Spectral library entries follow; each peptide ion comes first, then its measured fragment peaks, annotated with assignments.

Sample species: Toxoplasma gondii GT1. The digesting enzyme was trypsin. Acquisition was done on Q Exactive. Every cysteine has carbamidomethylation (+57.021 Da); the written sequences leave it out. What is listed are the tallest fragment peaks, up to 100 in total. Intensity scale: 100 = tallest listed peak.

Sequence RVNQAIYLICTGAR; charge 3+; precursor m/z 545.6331
[
115.087=6
120.081=20 (b2-17^2)
127.087=6
129.102=22
130.087=6
136.076=96 (imm. Y)
141.066=6 (internal TG-18)
141.102=9
143.118=26
147.113=9
155.080=5
157.133=13 (internal AI-28)
158.092=6 (y1-17)
159.077=9 (internal TG)
159.092=27
167.092=6
170.376=4
171.076=6
171.113=9
173.129=10
175.119=30 (y1)
177.103=7 (b3-17^2)
183.149=11
185.129=6 (internal AI)
194.082=5
199.070=7
199.107=4
199.181=8
200.140=6
201.123=8
203.085=5
204.135=5
211.145=7
226.118=13
235.645=9
244.130=9
244.165=7
249.160=14 (internal IY-28)
249.644=13 (b4^2)
267.112=5
276.166=7
277.155=9 (internal IY)
285.161=19 (b5^2)
286.145=8
303.177=13 (y3)
304.288=16
315.143=15
341.183=10
341.705=8 (b6^2)
347.228=6
369.180=6
387.198=6 (y4-17)
387.248=7
388.194=6
404.228=29 (y4)
423.237=6 (b7^2)
437.740=5
455.233=6
466.247=30
484.333=5
488.225=5
498.280=43 (b4)
505.303=7
522.792=14
523.291=14
541.321=13 (a5)
542.317=5
552.289=6 (b5-17)
554.292=5
564.255=100 (y5)
569.316=91 (b5)
593.294=5
606.345=19
647.322=6
654.408=27 (a6)
660.325=29
661.332=43
677.340=94 (y6)
682.401=94 (b6)
703.358=12
704.326=6
718.331=8
719.427=7
721.373=44
774.421=11
775.403=6
789.412=7
790.427=58 (y7)
794.409=7
817.463=17
834.448=10
845.463=76 (b7)
865.394=14
906.427=7
930.552=14 (a8)
936.471=6 (y8-17)
953.486=75 (y8)
958.546=38 (b8)
976.448=6
1067.561=6
]
Est. probability: 0.99

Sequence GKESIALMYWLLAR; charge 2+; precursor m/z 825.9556
[
118.395=2
120.081=22
126.287=4
126.399=2
129.102=40
130.086=2
136.076=7 (imm. Y)
141.102=4
143.118=3
147.113=3
159.092=3 (imm. W)
169.098=5 (b2-17)
169.133=3
171.113=3
173.128=3 (internal SI-28)
175.119=13 (y1)
183.149=3
186.123=30 (b2)
187.143=12
195.113=3
197.128=5
199.071=2 (internal ES-18)
200.138=3
201.123=4 (internal SI)
213.086=2
215.138=4
217.082=3 (internal ES)
223.108=2
228.134=4
233.164=4
240.134=3
246.156=5 (y2)
255.146=2
257.161=2
261.158=3
270.181=4
280.129=2
280.165=3
286.140=5
297.155=14 (b3-18)
304.291=4
312.155=4 (internal ESI-18)
315.166=18 (b3)
323.208=3
330.167=3 (internal ESI)
331.160=2
351.201=5
359.191=6
359.234=5
373.170=3
384.187=5 (b4-18)
386.200=2
401.205=2 (internal ESIA)
402.197=11 (b4)
469.273=2
470.259=2
472.321=6 (y4)
480.242=4
486.253=2
487.287=12 (a5)
497.270=8 (b5-18)
498.264=3
515.282=10 (b5)
539.281=5
558.319=3 (a6)
568.310=4 (b6-18)
586.319=8 (b6)
627.336=2
640.324=3
658.403=13 (y5)
671.408=2 (a7)
681.390=2 (b7-18)
699.405=9 (b7)
754.367=6
778.385=4
816.956=2 (p-18^2)
821.465=32 (y6)
830.436=4 (b8)
850.429=2
867.452=4
909.469=2
910.459=2
929.462=4
947.478=4
952.504=48 (y7)
954.489=6
980.494=3
993.505=2 (b9)
1015.494=3
1017.505=2
1065.589=52 (y8)
1101.559=5
1102.549=2
1136.626=100 (y9)
1182.525=2
1249.710=24 (y10)
1318.719=3
1336.743=42 (y11)
1447.765=4 (y12-18)
1465.783=33 (y12)
]
Est. probability: 0.99